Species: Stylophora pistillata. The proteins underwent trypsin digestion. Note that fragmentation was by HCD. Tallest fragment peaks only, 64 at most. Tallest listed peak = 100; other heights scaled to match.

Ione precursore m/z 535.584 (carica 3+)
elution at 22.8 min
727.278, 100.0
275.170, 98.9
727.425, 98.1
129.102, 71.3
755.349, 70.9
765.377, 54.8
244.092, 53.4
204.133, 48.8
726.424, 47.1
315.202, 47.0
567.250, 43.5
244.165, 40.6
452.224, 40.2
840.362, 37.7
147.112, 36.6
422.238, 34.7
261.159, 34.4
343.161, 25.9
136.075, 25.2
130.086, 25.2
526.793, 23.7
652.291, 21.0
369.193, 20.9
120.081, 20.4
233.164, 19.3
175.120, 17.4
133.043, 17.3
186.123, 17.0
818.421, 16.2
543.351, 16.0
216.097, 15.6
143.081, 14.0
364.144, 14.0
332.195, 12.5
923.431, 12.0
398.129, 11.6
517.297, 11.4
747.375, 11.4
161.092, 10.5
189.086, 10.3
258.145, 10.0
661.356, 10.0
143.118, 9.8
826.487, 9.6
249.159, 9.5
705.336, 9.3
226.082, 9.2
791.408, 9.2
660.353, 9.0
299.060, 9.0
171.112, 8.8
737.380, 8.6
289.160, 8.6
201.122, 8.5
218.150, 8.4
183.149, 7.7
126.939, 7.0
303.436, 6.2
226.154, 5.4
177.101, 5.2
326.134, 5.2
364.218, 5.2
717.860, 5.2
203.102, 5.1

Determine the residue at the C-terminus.
R, that is, arginine.

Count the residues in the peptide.
Residues: 13.

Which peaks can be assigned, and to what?
175.120 -> y1; 289.160 -> y2; 452.224 -> y3; 567.250 -> y4; 727.278 -> y5; 364.144 -> y5²⁺; 840.362 -> y6; 189.086 -> b2; 652.291 -> b6; 765.377 -> b7; 161.092 -> a2; 737.380 -> a7; 133.043 -> C(cam) immonium; 136.075 -> Y immonium

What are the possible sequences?
STGKDYLLC[+57.0215]DYNR
Estimated confidence: firm, 99%
Runners-up: none found

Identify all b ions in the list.
b2, b6 and b7.

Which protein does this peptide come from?
F-actin-capping protein subunit beta (CAPZB, A0A2B4RPB8), residues 56 to 68.